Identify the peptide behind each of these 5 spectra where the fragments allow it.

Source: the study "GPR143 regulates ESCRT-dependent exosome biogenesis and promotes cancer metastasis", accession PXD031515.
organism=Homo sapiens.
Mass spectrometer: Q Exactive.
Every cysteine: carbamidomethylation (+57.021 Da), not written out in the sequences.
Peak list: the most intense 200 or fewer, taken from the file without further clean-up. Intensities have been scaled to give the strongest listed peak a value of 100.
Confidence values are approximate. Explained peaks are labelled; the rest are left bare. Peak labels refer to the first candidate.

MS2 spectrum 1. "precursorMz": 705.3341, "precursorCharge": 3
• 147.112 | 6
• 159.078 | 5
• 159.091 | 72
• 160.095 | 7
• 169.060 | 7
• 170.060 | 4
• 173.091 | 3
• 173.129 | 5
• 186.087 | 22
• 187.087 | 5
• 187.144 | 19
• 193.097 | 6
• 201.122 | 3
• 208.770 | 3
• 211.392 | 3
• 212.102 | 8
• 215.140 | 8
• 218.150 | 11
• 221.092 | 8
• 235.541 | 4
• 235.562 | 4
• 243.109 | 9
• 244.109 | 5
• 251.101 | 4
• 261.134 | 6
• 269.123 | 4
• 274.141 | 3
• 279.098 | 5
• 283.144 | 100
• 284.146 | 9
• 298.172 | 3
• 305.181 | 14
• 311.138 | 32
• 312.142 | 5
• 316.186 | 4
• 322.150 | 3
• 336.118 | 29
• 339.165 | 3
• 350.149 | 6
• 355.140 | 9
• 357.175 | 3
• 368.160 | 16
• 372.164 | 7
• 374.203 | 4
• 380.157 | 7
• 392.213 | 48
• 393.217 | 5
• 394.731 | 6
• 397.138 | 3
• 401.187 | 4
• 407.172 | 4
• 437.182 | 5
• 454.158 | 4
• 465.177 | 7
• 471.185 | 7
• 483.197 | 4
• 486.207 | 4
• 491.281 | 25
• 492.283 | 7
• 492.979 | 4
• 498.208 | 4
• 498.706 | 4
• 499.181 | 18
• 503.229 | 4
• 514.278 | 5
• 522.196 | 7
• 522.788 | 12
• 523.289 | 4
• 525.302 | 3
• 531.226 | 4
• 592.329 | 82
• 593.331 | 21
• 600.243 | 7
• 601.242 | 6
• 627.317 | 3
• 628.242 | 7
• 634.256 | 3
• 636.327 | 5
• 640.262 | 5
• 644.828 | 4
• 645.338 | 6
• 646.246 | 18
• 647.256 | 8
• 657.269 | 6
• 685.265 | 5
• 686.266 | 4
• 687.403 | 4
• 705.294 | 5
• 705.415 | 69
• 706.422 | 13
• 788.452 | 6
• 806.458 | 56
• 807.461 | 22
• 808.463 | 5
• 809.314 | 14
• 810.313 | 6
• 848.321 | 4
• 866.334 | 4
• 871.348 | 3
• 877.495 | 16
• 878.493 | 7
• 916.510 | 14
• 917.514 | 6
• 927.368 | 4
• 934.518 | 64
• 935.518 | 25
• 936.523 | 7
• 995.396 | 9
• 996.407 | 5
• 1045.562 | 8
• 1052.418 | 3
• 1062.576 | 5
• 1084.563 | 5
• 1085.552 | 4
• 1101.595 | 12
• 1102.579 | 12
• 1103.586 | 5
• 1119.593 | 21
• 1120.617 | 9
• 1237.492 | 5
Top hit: no reliable match

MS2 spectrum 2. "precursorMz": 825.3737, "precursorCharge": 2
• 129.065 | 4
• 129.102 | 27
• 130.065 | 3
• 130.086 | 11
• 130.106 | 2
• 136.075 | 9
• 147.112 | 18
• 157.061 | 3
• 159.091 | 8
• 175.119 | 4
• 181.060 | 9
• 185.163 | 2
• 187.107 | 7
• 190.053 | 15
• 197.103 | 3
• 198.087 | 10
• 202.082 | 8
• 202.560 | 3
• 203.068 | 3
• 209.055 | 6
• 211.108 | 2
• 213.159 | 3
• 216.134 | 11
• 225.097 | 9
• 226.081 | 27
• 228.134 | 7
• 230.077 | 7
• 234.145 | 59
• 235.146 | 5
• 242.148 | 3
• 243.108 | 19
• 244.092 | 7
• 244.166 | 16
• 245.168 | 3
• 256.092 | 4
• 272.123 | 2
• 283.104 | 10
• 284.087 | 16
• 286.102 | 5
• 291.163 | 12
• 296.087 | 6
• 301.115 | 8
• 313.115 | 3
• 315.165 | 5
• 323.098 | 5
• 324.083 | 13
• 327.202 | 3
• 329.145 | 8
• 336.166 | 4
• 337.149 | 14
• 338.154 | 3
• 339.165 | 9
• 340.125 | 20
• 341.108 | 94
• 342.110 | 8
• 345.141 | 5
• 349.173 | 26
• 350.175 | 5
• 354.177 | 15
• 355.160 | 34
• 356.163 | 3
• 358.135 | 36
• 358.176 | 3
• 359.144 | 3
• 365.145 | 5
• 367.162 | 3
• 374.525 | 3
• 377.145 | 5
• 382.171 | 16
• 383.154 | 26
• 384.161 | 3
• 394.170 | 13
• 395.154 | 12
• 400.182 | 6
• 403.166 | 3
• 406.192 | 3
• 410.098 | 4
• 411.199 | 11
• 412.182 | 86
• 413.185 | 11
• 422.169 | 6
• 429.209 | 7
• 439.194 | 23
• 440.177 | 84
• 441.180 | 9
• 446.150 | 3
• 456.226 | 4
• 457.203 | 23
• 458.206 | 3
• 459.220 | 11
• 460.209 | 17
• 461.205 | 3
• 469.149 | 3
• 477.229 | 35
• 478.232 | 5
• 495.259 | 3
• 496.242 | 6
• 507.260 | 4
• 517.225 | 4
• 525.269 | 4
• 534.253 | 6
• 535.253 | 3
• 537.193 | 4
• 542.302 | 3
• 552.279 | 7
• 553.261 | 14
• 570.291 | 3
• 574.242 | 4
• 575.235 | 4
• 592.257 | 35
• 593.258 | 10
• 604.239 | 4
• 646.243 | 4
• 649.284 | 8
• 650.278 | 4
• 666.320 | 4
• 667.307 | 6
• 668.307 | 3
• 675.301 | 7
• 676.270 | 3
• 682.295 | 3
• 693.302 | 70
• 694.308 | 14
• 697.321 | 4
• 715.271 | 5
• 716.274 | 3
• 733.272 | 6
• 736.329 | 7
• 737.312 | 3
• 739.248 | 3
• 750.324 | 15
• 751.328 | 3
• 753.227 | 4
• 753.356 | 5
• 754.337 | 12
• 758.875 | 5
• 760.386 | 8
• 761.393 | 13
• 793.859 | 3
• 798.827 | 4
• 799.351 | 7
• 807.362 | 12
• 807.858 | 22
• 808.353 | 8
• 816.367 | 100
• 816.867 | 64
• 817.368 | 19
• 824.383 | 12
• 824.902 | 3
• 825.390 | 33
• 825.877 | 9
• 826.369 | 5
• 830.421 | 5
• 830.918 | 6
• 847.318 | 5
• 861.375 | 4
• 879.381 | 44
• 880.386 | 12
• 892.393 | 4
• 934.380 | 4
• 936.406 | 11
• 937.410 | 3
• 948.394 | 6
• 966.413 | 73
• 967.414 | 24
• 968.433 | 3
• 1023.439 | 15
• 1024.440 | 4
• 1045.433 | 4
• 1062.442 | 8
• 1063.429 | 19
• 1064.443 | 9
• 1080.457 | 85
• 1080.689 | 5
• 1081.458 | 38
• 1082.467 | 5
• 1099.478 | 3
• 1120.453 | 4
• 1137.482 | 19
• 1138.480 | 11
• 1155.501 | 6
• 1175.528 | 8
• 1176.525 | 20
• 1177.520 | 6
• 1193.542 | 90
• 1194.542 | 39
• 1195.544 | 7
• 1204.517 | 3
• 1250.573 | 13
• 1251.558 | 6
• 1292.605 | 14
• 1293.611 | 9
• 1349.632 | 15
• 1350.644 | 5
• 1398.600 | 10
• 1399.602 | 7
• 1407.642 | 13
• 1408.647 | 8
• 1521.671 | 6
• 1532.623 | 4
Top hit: unknown

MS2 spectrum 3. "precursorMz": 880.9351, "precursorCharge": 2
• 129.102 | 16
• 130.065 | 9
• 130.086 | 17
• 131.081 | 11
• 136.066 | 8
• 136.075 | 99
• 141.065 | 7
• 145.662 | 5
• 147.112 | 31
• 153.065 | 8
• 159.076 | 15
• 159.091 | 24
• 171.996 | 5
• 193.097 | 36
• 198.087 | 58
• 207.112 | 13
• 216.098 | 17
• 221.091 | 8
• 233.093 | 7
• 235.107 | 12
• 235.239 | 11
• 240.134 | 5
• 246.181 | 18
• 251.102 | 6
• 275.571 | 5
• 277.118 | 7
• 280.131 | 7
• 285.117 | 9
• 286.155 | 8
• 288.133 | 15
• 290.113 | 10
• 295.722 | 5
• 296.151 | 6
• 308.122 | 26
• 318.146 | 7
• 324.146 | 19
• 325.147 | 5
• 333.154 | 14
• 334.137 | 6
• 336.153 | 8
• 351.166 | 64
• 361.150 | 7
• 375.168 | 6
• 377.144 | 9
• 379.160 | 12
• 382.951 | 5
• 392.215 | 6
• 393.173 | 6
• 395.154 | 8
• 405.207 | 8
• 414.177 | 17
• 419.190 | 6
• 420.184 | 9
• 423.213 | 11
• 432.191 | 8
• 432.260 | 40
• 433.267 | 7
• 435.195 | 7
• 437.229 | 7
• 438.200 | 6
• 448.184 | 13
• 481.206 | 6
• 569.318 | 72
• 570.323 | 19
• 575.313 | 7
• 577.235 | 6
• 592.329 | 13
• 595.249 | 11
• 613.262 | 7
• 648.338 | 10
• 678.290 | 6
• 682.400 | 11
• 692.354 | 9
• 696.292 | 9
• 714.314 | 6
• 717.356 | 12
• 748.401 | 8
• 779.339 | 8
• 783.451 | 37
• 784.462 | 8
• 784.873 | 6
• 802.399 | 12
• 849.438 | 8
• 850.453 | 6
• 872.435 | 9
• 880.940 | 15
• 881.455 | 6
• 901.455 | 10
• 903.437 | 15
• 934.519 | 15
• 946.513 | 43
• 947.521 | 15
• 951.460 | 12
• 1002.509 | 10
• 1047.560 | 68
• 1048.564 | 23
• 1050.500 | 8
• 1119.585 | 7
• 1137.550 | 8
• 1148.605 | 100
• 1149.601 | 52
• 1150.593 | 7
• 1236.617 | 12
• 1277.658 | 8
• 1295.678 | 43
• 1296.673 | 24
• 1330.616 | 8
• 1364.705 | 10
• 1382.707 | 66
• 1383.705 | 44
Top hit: unidentified

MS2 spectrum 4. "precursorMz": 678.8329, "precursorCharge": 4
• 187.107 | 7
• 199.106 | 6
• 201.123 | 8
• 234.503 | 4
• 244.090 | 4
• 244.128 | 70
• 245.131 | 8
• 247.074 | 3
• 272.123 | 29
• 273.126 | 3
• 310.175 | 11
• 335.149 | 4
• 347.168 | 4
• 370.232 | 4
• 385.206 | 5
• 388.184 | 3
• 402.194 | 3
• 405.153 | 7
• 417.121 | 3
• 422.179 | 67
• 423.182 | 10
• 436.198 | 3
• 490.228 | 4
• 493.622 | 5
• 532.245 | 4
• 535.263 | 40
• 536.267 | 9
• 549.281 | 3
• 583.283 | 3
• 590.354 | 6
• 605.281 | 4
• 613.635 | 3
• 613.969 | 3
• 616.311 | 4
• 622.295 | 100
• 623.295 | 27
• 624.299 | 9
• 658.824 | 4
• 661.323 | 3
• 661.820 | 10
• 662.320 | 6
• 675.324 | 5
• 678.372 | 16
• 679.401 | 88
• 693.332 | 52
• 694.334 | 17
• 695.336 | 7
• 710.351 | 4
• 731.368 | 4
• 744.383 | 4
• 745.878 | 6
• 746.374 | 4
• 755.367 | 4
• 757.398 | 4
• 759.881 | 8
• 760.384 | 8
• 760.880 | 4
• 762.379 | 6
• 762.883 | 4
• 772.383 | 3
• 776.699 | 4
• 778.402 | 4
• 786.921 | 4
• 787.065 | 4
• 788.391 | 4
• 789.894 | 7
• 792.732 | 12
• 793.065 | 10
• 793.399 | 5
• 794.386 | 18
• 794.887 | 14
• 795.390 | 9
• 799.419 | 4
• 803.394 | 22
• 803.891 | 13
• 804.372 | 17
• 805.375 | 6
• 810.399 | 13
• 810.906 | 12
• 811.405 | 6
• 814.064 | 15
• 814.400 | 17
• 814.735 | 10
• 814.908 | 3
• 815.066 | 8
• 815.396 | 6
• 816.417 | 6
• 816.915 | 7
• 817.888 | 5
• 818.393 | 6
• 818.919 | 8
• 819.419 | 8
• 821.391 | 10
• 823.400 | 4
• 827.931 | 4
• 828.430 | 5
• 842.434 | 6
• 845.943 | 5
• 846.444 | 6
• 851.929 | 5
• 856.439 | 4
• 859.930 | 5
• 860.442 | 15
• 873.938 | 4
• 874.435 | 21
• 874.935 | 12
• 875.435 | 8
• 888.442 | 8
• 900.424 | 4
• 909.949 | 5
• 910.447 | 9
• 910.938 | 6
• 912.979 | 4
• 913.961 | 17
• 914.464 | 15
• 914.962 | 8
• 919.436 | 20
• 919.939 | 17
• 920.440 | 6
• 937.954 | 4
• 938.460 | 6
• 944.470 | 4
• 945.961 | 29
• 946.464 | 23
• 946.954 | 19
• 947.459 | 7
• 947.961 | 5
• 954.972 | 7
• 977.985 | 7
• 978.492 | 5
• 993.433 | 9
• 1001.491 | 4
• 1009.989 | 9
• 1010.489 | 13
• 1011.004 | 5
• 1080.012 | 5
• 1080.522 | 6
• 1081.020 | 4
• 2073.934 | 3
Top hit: not identified

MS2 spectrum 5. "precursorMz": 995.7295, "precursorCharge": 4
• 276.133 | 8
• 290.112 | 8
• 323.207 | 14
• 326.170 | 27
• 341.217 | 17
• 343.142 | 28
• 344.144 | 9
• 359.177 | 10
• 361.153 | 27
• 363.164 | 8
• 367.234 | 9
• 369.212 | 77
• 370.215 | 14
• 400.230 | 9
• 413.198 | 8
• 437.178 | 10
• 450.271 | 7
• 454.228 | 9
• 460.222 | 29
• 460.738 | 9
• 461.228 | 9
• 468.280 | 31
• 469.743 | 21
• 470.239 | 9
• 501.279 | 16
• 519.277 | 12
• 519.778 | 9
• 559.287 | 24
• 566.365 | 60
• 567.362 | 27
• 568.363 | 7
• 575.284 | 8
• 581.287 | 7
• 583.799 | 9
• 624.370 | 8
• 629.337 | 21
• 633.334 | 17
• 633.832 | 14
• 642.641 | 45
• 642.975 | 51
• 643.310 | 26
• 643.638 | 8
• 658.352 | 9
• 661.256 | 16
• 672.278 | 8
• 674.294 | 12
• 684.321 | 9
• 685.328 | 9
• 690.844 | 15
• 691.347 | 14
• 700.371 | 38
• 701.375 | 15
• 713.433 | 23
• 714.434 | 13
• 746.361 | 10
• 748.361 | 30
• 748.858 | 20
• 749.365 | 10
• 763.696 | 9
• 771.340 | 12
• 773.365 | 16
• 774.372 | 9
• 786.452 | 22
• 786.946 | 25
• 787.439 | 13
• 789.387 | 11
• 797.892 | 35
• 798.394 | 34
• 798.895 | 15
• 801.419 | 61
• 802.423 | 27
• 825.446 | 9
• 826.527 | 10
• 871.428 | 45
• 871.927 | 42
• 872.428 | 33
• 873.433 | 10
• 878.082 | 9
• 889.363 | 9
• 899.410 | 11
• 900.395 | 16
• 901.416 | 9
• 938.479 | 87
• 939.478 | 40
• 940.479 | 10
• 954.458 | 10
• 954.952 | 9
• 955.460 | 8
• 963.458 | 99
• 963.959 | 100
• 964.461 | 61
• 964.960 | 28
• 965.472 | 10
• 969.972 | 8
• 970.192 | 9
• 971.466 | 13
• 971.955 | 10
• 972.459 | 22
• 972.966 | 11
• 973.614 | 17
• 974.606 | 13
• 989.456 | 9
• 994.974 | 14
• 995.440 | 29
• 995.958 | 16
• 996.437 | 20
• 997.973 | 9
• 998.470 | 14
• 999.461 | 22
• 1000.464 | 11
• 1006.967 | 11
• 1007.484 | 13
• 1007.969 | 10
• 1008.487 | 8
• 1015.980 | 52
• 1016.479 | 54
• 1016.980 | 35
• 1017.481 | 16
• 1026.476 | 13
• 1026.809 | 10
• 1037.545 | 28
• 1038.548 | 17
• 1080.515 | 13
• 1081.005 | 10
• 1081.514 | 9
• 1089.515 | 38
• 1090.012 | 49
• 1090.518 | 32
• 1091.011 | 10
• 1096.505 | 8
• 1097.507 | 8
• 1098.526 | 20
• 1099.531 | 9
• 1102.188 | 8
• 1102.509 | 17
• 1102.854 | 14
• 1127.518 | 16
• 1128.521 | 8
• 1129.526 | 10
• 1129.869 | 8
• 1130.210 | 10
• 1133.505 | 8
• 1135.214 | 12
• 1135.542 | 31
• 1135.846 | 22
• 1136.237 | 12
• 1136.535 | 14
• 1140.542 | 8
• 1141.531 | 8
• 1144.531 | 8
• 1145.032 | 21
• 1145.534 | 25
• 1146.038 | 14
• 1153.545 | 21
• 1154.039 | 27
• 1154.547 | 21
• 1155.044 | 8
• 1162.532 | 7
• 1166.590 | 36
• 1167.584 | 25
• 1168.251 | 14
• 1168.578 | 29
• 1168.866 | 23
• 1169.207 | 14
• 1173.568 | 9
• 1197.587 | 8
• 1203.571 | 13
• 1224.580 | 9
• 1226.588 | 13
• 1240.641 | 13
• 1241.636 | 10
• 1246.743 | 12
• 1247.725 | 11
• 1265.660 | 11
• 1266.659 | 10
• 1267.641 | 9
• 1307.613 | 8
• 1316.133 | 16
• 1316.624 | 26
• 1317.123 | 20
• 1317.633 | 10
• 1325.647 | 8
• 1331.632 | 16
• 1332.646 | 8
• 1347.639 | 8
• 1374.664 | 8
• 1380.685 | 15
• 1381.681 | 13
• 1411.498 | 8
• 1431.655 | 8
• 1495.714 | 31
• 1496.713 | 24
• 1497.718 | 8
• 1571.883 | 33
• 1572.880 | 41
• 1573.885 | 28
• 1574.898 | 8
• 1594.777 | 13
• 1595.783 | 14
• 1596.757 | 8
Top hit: no reliable match